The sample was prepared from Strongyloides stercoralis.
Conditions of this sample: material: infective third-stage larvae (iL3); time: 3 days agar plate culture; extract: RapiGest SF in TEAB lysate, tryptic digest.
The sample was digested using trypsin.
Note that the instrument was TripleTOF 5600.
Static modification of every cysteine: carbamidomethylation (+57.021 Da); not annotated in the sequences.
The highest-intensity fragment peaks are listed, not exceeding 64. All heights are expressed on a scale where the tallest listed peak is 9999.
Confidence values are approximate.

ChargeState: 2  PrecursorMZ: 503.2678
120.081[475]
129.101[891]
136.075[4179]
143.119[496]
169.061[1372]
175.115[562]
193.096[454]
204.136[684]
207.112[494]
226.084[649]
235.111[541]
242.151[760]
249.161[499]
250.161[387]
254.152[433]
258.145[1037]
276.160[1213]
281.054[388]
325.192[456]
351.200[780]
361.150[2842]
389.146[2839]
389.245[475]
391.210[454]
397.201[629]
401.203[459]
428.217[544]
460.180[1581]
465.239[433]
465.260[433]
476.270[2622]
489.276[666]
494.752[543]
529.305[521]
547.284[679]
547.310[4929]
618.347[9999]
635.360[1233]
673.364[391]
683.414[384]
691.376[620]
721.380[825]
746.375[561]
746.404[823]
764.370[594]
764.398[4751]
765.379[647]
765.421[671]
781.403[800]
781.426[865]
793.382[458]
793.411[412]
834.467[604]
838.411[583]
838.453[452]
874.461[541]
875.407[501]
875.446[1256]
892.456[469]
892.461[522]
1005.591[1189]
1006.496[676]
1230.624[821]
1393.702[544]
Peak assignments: 120.081 (imm(F)), 129.101 (y1-18), 204.136 (y2), 242.151 (b2), 351.200 (y3), 428.217 (b4), 635.360 (y6), 764.398 (y7), 892.456 (y8)
Candidate: IQEGINFGK [0.90]
Molecular formula: C45H72N12O14; Calculated monoisotopic mass: 1004.5291 Da; Intensity explained: 15%; Bonds covered: 6 of 8; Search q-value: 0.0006